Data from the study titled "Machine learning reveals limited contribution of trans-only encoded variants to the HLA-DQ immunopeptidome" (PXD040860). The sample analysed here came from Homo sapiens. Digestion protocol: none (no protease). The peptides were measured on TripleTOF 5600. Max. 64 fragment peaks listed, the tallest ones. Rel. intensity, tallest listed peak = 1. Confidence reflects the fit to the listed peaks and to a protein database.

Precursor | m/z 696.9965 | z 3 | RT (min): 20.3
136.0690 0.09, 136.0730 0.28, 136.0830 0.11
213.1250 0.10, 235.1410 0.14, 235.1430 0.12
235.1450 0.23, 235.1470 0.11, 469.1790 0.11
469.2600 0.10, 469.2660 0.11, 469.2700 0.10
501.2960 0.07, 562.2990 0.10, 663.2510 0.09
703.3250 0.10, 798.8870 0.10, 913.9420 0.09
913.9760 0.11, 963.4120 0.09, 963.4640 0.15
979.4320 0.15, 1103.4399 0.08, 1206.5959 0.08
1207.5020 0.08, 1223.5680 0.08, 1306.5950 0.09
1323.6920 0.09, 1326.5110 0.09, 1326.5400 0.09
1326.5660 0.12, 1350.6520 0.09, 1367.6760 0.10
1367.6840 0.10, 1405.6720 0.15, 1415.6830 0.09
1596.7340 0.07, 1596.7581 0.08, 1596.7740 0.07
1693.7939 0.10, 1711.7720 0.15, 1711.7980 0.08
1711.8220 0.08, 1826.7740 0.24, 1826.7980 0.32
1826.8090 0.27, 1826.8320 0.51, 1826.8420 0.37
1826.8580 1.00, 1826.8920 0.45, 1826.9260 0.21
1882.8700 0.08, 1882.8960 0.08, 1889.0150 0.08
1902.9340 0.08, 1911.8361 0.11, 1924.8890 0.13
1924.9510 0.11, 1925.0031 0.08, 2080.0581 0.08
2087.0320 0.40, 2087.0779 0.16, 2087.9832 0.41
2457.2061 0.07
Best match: YVDDTQFVRFDSDAASPR
P(correct): 90%
Also possible: n/a
Mods: none
Elemental formula: C91H133N25O32
Monoisotopic mass: 2087.9548 Da
Explained intensity: 20%
Bonds covered: 7 of 17
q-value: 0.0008
Measured neutral mass: 2087.968 Da
Residues whose order the peaks leave open: T5-Q6, F7-D11, S12-D13, A14-R18
Matched peaks: 1826.8320 = y16+; 136.0730 = immonium Y; 235.1450 = a2+; 963.4640 = y17++; 798.8870 = y14++; 1693.7939 = y15-H2O+; 1367.6760 = y12+; 703.3250 = y7+; 913.9420 = y16++; 1350.6520 = y12-NH3+; 1711.7980 = y15+; 1596.7740 = y14+; 501.2960 = y5+